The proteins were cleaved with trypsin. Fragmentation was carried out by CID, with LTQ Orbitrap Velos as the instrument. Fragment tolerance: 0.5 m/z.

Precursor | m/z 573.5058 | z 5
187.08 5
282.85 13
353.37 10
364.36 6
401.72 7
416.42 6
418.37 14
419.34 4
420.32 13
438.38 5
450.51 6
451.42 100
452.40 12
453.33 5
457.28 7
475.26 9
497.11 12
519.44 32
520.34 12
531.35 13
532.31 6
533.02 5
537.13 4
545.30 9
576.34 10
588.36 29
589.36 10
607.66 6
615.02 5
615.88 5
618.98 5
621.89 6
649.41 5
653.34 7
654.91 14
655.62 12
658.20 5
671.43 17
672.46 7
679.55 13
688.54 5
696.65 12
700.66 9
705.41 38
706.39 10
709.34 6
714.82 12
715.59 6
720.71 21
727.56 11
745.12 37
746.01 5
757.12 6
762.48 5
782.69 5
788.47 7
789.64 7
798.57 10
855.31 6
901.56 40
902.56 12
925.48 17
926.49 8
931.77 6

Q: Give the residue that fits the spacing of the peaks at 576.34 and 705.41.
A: Subtraction gives 129.07, which matches the residue mass of glutamate (E) (129.04).

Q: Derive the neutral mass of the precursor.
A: 2862.493 Da, calculated as (m/z − 1.00728) × 5.

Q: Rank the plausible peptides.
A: {"[+304.2054]-DVGEPVPFTEPPESFGFYIK[+304.2054]": 0.99}

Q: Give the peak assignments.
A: 282.85 [y2^2+]; 353.37 [b4^2+]; 364.36 [y3^2+]; 420.32 [b1]; 451.42 [y1]; 452.40 [y1 isotope]; 519.44 [b2]; 520.34 [b2 isotope]; 576.34 [b3]; 679.55 [b10-H2O^2+]; 696.65 [y9^2+]; 705.41 [b4]; 706.39 [b4 isotope]; 727.56 [y3]; 745.12 [y10^2+]; 901.56 [b6]; 902.56 [b6 isotope]; 931.77 [y5]